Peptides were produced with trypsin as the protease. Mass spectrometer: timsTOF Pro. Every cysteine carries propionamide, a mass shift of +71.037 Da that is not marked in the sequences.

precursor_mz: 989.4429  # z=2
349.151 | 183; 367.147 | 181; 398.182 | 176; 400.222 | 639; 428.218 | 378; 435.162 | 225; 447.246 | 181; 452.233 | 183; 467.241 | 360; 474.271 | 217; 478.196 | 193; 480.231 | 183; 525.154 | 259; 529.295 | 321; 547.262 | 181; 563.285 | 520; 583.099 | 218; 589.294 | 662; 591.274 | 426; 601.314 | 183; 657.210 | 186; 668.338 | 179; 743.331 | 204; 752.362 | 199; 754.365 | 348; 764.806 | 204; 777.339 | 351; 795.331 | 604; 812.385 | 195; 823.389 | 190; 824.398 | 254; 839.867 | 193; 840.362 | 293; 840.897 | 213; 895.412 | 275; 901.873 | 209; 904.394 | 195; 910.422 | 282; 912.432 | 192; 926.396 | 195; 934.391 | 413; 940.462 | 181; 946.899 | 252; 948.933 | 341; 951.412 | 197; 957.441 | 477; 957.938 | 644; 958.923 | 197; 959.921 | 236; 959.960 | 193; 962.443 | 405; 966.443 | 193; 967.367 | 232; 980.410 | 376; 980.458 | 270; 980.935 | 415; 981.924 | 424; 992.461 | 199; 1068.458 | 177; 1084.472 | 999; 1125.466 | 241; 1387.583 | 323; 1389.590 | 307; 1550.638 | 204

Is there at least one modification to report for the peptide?
Yes, modified as follows: oxidation on M8.

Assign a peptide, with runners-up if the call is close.
IGEGAYGM[Oxidation]VCSAYDNVNK, 99%

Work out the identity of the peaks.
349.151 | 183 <GAYG internal>; 367.147 | 181 <unassigned>; 398.182 | 176 <unassigned>; 400.222 | 639 <a(5)>; 428.218 | 378 <b(5)>; 435.162 | 225 <unassigned>; 447.246 | 181 <unassigned>; 452.233 | 183 <unassigned>; 467.241 | 360 <unassigned>; 474.271 | 217 <y(4)>; 478.196 | 193 <unassigned>; 480.231 | 183 <unassigned>; 525.154 | 259 <unassigned>; 529.295 | 321 <unassigned>; 547.262 | 181 <unassigned>; 563.285 | 520 <a(6)>; 583.099 | 218 <unassigned>; 589.294 | 662 <y(5)>; 591.274 | 426 <b(6)>; 601.314 | 183 <unassigned>; 657.210 | 186 <unassigned>; 668.338 | 179 <unassigned>; 743.331 | 204 <unassigned>; 752.362 | 199 <y(6)>; 754.365 | 348 <unassigned>; 764.806 | 204 <unassigned>; 777.339 | 351 <b(8)-18>; 795.331 | 604 <b(8)>; 812.385 | 195 <unassigned>; 823.389 | 190 <y(7)>; 824.398 | 254 <unassigned>; 839.867 | 193 <y(15)(2+)>; 840.362 | 293 <y(15)(2+)+i>; 840.897 | 213 <unassigned>; 895.412 | 275 <unassigned>; 901.873 | 209 <unassigned>; 904.394 | 195 <y(16)(2+)>; 910.422 | 282 <y(8)>; 912.432 | 192 <unassigned>; 926.396 | 195 <unassigned>; 934.391 | 413 <unassigned>; 940.462 | 181 <unassigned>; 946.899 | 252 <unassigned>; 948.933 | 341 <unassigned>; 951.412 | 197 <unassigned>; 957.441 | 477 <parent-64(2+)>; 957.938 | 644 <parent-64(2+)+i>; 958.923 | 197 <unassigned>; 959.921 | 236 <unassigned>; 959.960 | 193 <unassigned>; 962.443 | 405 <unassigned>; 966.443 | 193 <unassigned>; 967.367 | 232 <unassigned>; 980.410 | 376 <unassigned>; 980.458 | 270 <unassigned>; 980.935 | 415 <parent-17(2+)>; 981.924 | 424 <unassigned>; 992.461 | 199 <unassigned>; 1068.458 | 177 <b(10)>; 1084.472 | 999 <y(9)>; 1125.466 | 241 <unassigned>; 1387.583 | 323 <y(12)>; 1389.590 | 307 <b(13)>; 1550.638 | 204 <y(13)>

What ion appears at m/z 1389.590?
Peak at m/z 1389.590, assigned b(13): the first 13 residues (IGEGAYGMVCSAY), charge 1+.

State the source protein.
Mitogen-activated protein kinase 1 (MAPK1, P28482), residues 31 to 48.